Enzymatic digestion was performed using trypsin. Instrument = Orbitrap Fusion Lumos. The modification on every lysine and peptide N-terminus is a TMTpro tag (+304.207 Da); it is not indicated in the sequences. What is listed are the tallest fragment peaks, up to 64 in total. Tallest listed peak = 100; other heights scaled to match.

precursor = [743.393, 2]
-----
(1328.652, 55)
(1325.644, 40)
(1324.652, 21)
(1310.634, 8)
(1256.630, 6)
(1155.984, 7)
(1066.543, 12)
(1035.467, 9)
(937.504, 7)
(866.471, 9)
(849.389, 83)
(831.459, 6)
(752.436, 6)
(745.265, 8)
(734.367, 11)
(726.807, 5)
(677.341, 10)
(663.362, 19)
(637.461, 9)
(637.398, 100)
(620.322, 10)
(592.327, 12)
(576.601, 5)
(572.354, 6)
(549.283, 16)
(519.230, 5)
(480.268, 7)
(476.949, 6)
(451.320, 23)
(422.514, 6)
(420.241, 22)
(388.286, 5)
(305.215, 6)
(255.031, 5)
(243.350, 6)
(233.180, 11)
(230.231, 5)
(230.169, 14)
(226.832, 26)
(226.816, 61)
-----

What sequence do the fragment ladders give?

Precursor m/z 743.393 at 2+ works out to 1484.771 Da neutral mass.

Series: y; read from: C-terminus; start: water plus a proton (19.018):
y1 451.320: +432.302 = K(+304.21)
y2 637.398: +186.078 = W
y? 866.471: +229.073 = perhaps D + N (order unknown)
y? 937.504: +71.033 = A
y? 1066.543: +129.039 = E
Delta mass, final y ion to intact peptide (MH+): 419.24 = D with the terminal +304.21

b-ion series, N-terminus onward, starting at 1.007 (a proton):
b1 420.241: +419.234 = D with the terminal +304.21
b2 549.283: +129.042 = E
b3 620.322: +71.039 = A
b4 677.341: +57.019 = G
b5 734.367: +57.026 = G
b6 849.389: +115.022 = tentatively D
b7 1035.467: +186.078 = W
MH+ minus water minus the last b ion: 432.30 = K(+304.21)

Combined: DEAGG(115.022 Da)WK. These steps give only the mass of each gap.

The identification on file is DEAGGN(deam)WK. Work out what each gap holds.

The gap of 115.022 is N(deam), calculated 115.027.
Its calculated mass is 1484.776 Da, and the precursor gives 1484.771.

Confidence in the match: 99%
Annotation:
m/z 451.32: y1
m/z 637.40: y2
m/z 866.47: y5
m/z 937.50: y6
m/z 1066.54: y7
m/z 420.24: b1
m/z 549.28: b2
m/z 620.32: b3
m/z 677.34: b4
m/z 734.37: b5
m/z 849.39: b6
m/z 1035.47: b7
m/z 592.33: a3
m/z 305.22: intact tag